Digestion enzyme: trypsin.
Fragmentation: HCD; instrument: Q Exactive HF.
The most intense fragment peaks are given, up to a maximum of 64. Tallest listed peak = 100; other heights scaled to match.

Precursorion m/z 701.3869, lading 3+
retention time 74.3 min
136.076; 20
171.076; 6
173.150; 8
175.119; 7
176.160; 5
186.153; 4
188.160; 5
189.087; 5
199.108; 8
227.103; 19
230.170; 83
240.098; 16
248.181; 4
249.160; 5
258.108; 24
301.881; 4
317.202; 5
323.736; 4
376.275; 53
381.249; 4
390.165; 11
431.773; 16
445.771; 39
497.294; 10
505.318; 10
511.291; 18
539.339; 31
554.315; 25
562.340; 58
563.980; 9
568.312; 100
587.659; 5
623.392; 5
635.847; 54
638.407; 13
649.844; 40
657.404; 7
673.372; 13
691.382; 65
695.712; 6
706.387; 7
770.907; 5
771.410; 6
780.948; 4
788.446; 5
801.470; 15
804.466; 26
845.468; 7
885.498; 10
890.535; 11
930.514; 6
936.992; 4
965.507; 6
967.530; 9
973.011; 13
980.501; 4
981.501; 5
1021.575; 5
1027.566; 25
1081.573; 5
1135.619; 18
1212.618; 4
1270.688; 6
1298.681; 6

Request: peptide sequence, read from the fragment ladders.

At charge 3+, a precursor m/z of 701.3869 gives a neutral mass of 2101.139 Da.

y-ion series, C-terminus onward, starting at 19.018 (water plus a proton):
y1 376.275: +357.257 = K(+229.16)
y2 505.318: +129.043 = E
y3 562.340: +57.022 = G
y4 691.382: +129.042 = E
y5 804.466: +113.084 = L/I
y6 967.530: +163.064 = Y
y7 1081.573: +114.043 = N
y8 1212.618: +131.045 = M
Whole peptide (MH+) minus the last y ion: 889.53 = an open gap

b ions read from the N-terminal end; the starting point is a proton (1.007):
b1 317.202: +316.195 = S with the terminal +229.16
b(n) 890.535: +573.333 = an open gap
b(n) 1021.575: +131.040 = M
b(n) 1135.619: +114.044 = N
b(n) 1298.681: +163.062 = Y

That gives [+229.1629]-S(573.333 Da)MNYLEGEK[+229.1629]; these steps do not settle the rest. L is written for L/I.

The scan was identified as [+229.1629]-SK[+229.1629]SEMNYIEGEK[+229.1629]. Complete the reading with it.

K[+229.1629]SE weighs 573.333, for the gap of 573.333.
The whole peptide comes to 2101.133 Da, against 2101.139 measured.

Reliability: very high, 99%
Annotation:
568.312,b6^2
230.170,whole tag
691.382,y4
562.340,y3
376.275,y1
649.844,b7^2
445.771,b4^2
804.466,y5
136.076,immonium Y
511.291,b5^2
1135.619,b6
673.372,y4-18
890.535,b4
505.318,y2
967.530,y6
706.387,b8^2
1298.681,b7
695.712,prec-17^3
1270.688,a7
771.410,b9^2 M+1
317.202,b1
770.907,b9^2
1081.573,y7
1021.575,b5
381.249,b3^2
1212.618,y8